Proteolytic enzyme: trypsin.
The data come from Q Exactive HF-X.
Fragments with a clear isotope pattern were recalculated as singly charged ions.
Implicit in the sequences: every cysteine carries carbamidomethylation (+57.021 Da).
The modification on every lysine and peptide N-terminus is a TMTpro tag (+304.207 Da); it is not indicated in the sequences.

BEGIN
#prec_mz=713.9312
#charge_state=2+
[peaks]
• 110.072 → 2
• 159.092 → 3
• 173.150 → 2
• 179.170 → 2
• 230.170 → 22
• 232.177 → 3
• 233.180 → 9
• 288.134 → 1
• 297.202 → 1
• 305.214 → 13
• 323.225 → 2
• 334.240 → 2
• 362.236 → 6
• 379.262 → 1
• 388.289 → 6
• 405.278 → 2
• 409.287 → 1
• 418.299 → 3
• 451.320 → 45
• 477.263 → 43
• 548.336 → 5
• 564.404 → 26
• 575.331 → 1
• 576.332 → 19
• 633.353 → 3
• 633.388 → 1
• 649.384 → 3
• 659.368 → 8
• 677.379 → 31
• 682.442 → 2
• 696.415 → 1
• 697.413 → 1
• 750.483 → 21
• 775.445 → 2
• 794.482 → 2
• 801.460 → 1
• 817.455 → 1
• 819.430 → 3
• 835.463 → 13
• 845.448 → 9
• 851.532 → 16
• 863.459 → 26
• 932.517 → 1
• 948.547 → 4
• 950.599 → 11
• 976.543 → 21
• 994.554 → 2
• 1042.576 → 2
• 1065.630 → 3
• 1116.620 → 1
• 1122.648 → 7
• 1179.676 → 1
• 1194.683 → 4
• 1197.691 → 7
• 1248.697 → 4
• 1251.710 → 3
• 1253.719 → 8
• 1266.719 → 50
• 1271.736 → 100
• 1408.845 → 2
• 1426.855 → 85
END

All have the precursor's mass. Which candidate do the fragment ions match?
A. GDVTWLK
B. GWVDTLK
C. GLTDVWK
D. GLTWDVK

Result: A, GDVTWLK.

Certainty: 99%
Peak assignments:
1426.86: parent
451.32: y1
477.26: b2
677.38: b4
863.46: b5
564.40: y2
976.54: b6
750.48: y3
576.33: b3
851.53: y4
835.46: a5
305.21: intact tag
950.60: y5
845.45: b5-H2O
659.37: b4-H2O
362.24: b1
548.34: a3
948.55: a6
1065.63: y6
649.38: a4
159.09: imm W
334.24: a1
288.13: internal TW